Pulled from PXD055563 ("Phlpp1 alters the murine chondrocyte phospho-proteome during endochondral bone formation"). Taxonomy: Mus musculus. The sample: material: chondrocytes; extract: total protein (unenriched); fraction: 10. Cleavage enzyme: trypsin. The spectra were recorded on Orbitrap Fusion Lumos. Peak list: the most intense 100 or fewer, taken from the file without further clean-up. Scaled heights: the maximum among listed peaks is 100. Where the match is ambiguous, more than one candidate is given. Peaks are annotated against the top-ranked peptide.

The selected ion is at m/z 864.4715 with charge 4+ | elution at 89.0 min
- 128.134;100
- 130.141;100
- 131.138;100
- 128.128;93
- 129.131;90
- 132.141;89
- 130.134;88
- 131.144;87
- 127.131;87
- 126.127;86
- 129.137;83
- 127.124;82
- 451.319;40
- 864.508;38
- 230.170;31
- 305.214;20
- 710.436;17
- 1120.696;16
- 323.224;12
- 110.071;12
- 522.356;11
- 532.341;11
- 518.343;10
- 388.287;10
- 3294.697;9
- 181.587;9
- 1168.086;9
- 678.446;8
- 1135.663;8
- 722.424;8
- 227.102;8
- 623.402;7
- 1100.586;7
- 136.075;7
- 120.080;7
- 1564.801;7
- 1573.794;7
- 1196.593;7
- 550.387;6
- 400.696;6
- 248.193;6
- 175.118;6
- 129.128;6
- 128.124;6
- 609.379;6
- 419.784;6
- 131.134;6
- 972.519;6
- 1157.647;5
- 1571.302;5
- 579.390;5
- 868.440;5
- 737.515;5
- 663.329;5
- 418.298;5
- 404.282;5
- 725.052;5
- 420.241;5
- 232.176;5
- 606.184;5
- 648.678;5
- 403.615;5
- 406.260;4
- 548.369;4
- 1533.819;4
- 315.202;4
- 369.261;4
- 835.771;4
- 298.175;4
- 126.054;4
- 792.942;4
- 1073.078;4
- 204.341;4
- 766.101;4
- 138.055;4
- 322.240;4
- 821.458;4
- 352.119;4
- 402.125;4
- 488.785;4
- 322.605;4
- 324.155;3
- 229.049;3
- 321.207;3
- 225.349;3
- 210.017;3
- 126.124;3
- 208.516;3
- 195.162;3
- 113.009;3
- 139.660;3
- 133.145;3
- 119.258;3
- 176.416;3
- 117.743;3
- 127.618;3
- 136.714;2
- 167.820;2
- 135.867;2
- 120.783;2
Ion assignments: 451.319 (y1 +K[+304.2071]); 522.356 (y2 +A); 623.402 (y3 +T); 710.436 (y4 +S); 1135.663 (y8); 868.440 (y13^2); 1168.086 (y18^2); 1196.593 (y19^2 +G); 737.515 (b1 +[+304.2071]-K[+304.2071]); 369.261 (b1^2); 419.784 (b2^2 +T); 532.341 (b4^2 +PQ); 1120.696 (b5 +G); 609.379 (b6^2 +P); 722.424 (b8^2 +PE); 972.519 (b12^2); 298.175 (internal PSL); 324.155 (internal PPE); 120.080 (imm. F); 136.075 (imm. Y); 305.214 (tag ion); 126.124 (reporter ion); 126.127 (reporter ion); 127.124 (reporter ion); 127.131 (reporter ion); 128.124 (reporter ion); 128.128 (reporter ion); 128.134 (reporter ion); 129.128 (reporter ion); 129.131 (reporter ion); 129.137 (reporter ion); 130.134 (reporter ion); 130.141 (reporter ion); 131.134 (reporter ion); 131.138 (reporter ion); 131.144 (reporter ion); 132.141 (reporter ion); 133.145 (reporter ion)
First choice: [+304.2071]-K[+304.2071]TPQGPPEIYSDTQFPSLQSTAK[+304.2071] and a sodium ion in place of a proton (+21.982 Da), position not fixed by the fragments - 90%
Protein match: Protein CDV3 (Cdv3, Q4VAA2); Position in protein: 204-226; Organism: Mus musculus